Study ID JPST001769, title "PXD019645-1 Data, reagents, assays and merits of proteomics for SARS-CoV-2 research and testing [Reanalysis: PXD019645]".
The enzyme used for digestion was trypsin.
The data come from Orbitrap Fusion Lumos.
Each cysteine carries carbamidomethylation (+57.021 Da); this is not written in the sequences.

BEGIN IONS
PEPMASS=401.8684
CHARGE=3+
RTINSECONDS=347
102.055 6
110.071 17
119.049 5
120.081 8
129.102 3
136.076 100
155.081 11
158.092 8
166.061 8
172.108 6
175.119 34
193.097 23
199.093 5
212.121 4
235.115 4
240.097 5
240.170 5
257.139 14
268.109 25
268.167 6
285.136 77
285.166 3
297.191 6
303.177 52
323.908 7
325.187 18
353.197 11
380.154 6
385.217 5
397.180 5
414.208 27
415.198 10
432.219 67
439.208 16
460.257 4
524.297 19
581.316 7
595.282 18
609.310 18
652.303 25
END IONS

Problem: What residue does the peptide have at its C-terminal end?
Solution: Arginine (R).

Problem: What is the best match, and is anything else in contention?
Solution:
  FHPGLGYEQR	high, 99%

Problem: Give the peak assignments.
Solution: Imm-E 102.055, Imm-H 110.071, Imm-F 120.081, Imm-Y 136.076, int. PG 155.081, y1-NH3 158.092, y1 175.119, a2 257.139, int. PGL 268.167, b2 285.136, y2-H2O 285.166, y2 303.177, int. PGLG 325.187, y3-H2O 414.208, y3 432.219, b4 439.208, a6 581.316, y4 595.282, b6 609.310, y5 652.303

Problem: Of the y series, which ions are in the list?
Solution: y1, y2, y3, y4 and y5.